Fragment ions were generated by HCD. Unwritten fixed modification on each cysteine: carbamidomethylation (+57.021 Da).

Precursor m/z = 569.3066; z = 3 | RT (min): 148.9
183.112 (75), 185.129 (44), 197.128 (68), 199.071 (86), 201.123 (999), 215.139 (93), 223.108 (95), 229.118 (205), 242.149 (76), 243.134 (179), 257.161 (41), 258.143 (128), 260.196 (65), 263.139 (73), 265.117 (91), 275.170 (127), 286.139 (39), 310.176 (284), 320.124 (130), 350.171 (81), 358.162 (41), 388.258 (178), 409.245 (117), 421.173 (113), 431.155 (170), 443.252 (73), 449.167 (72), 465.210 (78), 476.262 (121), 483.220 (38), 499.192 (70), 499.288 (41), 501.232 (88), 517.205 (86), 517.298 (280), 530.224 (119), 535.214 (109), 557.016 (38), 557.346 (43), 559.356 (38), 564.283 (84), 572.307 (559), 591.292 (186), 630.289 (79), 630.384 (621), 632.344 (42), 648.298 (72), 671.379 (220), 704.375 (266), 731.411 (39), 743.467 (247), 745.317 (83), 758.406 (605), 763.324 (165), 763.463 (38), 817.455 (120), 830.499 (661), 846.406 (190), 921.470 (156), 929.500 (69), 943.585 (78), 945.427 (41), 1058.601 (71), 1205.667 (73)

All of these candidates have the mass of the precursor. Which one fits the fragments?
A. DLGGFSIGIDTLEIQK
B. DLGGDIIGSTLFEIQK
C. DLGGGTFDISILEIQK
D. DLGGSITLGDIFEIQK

Candidate C, DLGGGTFDISILEIQK. b and y ions matched in the spectrum: 6 for A, 5 for B, 14 for C and 5 for D.

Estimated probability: 99%
Fragment assignments:
201.123,a_2
215.139,internal LE-CO
229.118,b_2
242.149,internal IQ
243.134,internal LE
257.161,y_2-H2O
258.143,a_3
275.170,y_2
286.139,b_3
388.258,y_3
421.173,internal GTFD
443.252,internal SILE
483.220,b_6-H2O
499.288,y_4-H2O
501.232,b_6
517.298,y_4
630.289,b_7-H2O
630.384,y_5
648.298,b_7
743.467,y_6
745.317,b_8-H2O
763.324,b_8
830.499,y_7
943.585,y_8
945.427,b_10-H2O
1058.601,y_9
1205.667,y_10